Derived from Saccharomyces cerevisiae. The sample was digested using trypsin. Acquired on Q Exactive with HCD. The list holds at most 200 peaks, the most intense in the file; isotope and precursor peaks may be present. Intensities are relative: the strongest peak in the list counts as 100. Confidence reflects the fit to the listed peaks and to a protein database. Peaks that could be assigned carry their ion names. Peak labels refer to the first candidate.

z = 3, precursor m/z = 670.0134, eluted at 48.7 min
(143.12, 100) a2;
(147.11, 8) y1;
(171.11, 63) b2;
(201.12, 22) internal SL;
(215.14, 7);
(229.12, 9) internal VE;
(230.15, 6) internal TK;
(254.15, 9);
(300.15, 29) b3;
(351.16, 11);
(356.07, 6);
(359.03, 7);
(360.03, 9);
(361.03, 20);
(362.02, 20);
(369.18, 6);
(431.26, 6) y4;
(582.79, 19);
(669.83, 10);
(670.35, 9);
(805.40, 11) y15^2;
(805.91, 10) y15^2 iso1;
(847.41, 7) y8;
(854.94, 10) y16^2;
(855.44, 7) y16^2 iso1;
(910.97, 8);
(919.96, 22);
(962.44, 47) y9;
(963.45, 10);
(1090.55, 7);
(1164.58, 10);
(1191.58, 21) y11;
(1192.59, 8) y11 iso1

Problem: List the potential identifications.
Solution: AVEVASLFTKN[+0.9840]DDSVNGIK - probable, 95%